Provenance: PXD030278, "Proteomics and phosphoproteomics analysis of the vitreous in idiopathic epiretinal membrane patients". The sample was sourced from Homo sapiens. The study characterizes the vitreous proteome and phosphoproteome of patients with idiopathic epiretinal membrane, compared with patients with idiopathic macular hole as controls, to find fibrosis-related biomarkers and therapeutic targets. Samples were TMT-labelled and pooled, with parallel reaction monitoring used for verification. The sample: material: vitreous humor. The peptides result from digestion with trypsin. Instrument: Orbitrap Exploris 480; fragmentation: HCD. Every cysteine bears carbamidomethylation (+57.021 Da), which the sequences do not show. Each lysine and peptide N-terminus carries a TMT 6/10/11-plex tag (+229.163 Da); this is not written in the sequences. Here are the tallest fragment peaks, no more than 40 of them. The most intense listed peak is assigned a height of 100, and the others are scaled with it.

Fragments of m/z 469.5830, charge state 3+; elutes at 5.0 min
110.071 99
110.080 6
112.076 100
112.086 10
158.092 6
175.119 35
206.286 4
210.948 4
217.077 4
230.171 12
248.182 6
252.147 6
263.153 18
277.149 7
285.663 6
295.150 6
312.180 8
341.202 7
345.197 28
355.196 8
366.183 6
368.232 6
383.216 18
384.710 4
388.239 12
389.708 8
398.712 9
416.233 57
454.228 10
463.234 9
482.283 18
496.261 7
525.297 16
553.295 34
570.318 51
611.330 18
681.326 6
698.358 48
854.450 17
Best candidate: SAHTVEHGSPR
Reliability: 98%
Elemental formula: C56[13C]4H96N19[15N]O19
Calculated monoisotopic mass: 1405.7265 Da
Intensity explained: 31%
Cleavages seen: 5 of 10
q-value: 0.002
Measured neutral mass: 1405.727 Da
Order not fixed by the main ion series: S1-A2, T4-E6, G8-P10
Marked peaks:
imm. H: 110.071
imm. R-NH3: 112.086
y1-NH3+: 158.092
y1+: 175.119
whole tag: 230.171
b3++: 263.153
b2+: 388.239
b7++: 496.261
b3+: 525.297
b6+: 854.450